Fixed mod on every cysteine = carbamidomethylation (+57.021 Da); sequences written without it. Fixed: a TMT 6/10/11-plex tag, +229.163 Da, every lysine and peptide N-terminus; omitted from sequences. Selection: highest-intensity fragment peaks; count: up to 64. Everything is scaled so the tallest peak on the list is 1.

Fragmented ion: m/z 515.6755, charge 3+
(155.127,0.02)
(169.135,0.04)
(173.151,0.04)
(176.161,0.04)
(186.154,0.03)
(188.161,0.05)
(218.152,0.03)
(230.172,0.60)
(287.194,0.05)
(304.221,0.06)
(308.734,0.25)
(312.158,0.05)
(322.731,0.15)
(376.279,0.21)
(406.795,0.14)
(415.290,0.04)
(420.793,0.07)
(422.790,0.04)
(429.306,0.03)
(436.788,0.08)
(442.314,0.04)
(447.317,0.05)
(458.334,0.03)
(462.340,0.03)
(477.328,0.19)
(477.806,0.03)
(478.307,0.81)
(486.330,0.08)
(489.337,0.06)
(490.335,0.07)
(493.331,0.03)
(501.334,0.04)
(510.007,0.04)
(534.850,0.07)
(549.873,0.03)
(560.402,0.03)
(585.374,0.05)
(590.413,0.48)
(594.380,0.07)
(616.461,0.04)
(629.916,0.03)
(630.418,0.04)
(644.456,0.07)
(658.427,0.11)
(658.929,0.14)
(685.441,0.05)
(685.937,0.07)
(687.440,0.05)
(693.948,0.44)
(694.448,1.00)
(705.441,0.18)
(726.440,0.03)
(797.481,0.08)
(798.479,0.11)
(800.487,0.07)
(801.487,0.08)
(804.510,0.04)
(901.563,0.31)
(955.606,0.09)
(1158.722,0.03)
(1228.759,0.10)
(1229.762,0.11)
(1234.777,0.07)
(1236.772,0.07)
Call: GKPVDLTK [99%]
Chemical formula: C62[13C]12H128N13[15N]3O18; Calculated mass: 1543.9906 Da; Error: +9.1 ppm; Cleavages seen: 7 of 7; Protein's organism: Desulfitobacterium hafniense; Residues the ladder does not order: none
Peak identities: 230.172 = whole tag | 287.194 = b1 | 312.158 = internal-PVD | 322.731 = b2^2 | 376.279 = y1 | 420.793 = b4^2 | 477.328 = y2 | 478.307 = b5^2 | 534.850 = b6^2 | 585.374 = b7^2 | 590.413 = y3 | 616.461 = a2 | 629.916 = y7^2 | 630.418 = y7^2 isotope | 644.456 = b2 | 705.441 = y4 | 804.510 = y5 | 901.563 = y6 | 955.606 = b5

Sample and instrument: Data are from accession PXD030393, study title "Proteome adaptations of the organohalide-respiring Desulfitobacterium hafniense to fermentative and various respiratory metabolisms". Derived from Desulfitobacterium hafniense DCB-2. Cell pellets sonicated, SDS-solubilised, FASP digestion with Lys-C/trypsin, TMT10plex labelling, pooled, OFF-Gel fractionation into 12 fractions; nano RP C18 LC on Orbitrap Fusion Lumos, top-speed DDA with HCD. Experimental condition: strain: DCB-2; material: cells; extract: OFF-Gel peptide fraction; fraction: 11. Digestion was done with trypsin. For these measurements the instrument was Orbitrap Fusion Lumos and fragmentation was done by HCD.